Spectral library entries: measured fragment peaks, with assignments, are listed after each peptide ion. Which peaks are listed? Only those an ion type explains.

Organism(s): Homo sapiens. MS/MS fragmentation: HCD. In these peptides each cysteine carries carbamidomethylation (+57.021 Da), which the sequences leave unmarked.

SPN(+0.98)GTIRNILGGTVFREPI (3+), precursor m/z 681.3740
102.0555 <8> <E immonium>
120.0810 <47> <F immonium>
157.0972 <66> <a(2)+>
173.1286 <6> <internal TV-CO>
185.0924 <28> <b(2)+>
201.1230 <8> <internal TV>
213.0874 <8> <internal PN(+0.98)>
229.1548 <13> <y(2)+>
300.1198 <9> <b(3)+>
421.2100 <9> <b(8)++>
477.7535 <18> <b(9)++>
514.2970 <6> <y(4)+>
534.2954 <8> <b(10)++>
652.3636 <46> <y(18)+++>
661.3671 <32> <y(5)+>
675.3739 <9> <p-H2O+++>
760.4402 <19> <y(6)+>
841.4112 <8> <b(8)+>
843.4980 <9> <y(15)++>
872.0001 <36> <y(16)++>
907.4929 <6> <b(17)++>
920.5145 <11> <y(17)-H2O++>
921.0054 <18> <y(17)-NH3++>
929.5137 <100> <y(17)++>
954.4989 <8> <b(9)+>
975.5256 <77> <y(9)+>
1088.6158 <17> <y(10)+>
Est. probability: 0.99

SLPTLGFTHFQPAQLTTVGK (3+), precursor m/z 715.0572
171.1119 <30> <internal LG>
173.1277 <100> <a(2)+>
181.0962 <21> <internal PT-H2O>
186.1225 <7> <y(2)-H2O+>
187.1432 <40> <internal TL-CO>
197.1274 <7> <internal TL-H2O>
199.1068 <28> <internal PT>
201.1224 <19> <b(2)+>
204.1334 <28> <y(2)+>
215.1378 <11> <internal TL>
272.1591 <6> <internal TLG>
297.1547 <9> <internal QPA>
303.2013 <10> <y(3)+>
404.2488 <14> <y(4)+>
457.7666 <9> <y(9)++>
505.2947 <17> <y(5)+>
618.3810 <10> <y(6)+>
648.3475 <26> <y(18)+++>
663.8498 <14> <b(12)++>
746.4390 <7> <y(7)+>
754.3866 <12> <b(14)-H2O++>
816.4276 <28> <y(15)++>
817.4524 <7> <b(8)+>
872.9675 <35> <y(16)++>
914.5264 <69> <y(9)+>
923.4908 <31> <y(17)++>
963.5109 <6> <y(18)-NH3++>
972.0175 <28> <y(18)++>
1025.5601 <8> <y(10)-NH3+>
1042.5889 <13> <y(10)+>
1189.6553 <15> <y(11)+>
Est. probability: 0.99